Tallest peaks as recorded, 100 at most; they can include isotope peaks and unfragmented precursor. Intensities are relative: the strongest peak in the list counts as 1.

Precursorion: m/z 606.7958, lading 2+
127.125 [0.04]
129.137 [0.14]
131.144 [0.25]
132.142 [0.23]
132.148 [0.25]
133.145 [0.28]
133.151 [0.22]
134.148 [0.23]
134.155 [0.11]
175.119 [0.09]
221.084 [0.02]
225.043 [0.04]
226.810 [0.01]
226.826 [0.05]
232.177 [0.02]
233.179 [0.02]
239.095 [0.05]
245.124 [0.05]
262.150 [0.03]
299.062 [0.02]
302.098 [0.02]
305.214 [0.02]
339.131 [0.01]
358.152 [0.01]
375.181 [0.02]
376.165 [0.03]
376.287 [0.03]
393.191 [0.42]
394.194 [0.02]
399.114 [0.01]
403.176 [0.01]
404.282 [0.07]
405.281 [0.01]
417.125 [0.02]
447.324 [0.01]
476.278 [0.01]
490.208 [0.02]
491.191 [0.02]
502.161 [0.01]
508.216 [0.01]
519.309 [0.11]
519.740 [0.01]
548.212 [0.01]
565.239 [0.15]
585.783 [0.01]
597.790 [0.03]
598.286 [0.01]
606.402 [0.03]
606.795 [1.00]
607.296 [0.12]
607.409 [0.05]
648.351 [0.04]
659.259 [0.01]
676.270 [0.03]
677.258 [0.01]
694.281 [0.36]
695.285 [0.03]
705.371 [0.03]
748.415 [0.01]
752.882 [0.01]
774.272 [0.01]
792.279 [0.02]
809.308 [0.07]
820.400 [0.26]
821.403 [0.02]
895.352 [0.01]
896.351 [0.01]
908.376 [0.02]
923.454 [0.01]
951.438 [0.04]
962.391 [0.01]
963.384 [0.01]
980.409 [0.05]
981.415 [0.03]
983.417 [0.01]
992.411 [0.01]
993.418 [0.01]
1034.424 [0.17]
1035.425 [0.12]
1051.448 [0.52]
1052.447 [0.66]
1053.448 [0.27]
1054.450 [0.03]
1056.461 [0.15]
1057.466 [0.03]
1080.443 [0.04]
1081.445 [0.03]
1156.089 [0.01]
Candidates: {"(tmtpro)-VDEGDMSR": 0.99}
Chemical formula: C42[13C]7H82N12[15N]2O19S
Bond coverage: 7 of 7
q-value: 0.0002
Observed mass: 1211.577 Da
Residues the ladder does not order: none
Annotation: 175.119 y1, 262.150 y2, 393.191 y3, 508.216 y4, 565.239 y5, 694.281 y6, 809.308 y7, 404.282 b1, 519.309 b2, 648.351 b3, 705.371 b4, 820.400 b5, 951.438 b6, 245.124 y2-NH3, 375.181 y3-H2O, 376.165 y3-NH3, 490.208 y4-H2O, 491.191 y4-NH3, 548.212 y5-NH3, 676.270 y6-H2O, 677.258 y6-NH3, 339.131 y6-NH3++, 792.279 y7-NH3, 376.287 a1, 597.790 p-H2O++, 606.795 p++, 302.098 DEG internal, 417.125 DEGD internal, 305.214 cleaved tag, 127.125 tag reporter, 129.137 tag reporter, 131.144 tag reporter, 132.142 tag reporter, 132.148 tag reporter, 133.145 tag reporter, 133.151 tag reporter, 134.148 tag reporter, 134.155 tag reporter, 394.194 y3 M+1, 598.286 p-H2O++ M+1, 607.296 p++ M+1, 695.285 y6 M+1, 821.403 b5 M+1

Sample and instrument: Peptides were produced with trypsin as the protease. The mass spectrometer was Orbitrap Fusion Lumos.